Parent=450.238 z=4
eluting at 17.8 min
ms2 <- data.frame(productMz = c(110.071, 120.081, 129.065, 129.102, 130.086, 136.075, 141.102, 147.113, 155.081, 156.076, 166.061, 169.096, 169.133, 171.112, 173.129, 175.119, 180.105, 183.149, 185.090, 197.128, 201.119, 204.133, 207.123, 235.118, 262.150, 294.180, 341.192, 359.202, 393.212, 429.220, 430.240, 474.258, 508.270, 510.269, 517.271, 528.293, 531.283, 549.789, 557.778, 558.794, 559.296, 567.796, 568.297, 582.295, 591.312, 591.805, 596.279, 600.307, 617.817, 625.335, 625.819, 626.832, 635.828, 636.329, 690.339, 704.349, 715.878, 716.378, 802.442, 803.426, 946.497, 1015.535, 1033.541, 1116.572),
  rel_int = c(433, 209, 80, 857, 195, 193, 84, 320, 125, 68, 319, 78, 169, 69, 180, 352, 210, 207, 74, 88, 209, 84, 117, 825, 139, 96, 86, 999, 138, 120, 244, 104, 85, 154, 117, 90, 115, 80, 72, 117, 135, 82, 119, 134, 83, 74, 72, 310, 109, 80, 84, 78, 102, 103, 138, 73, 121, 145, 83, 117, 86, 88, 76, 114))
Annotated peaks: 359.202 = y3, 235.118 = b2, 110.071 = imm(H), 175.119 = y1, 600.307 = y12++, 430.240 = y4, 180.105 = y3++, 169.133 = int PV-CO, 510.269 = b10-NH3++, 262.150 = y2, 582.295 = b12-NH3++, 429.220 = b4, 207.123 = a2, 531.283 = y5, 636.329 = y13++ isotope, 635.828 = y13++, 294.180 = int PPV, 528.293 = b5, 197.128 = int PV, 341.192 = y3-H2O, 141.102 = int AP-CO, 625.819 = b13-NH3++, 169.096 = int AP, 185.090 = int PS, 171.112 = int VA
Peptide call: PHPPVAPRPSSGSTAPSR (high, 99%)
Explained intensity: 48%; Observed mass: 1796.923 Da; Order taken from the database: P1-H2, P7-S13

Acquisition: Experimental condition: run type: standard. Fragmentation = HCD. Source: synthetic peptides.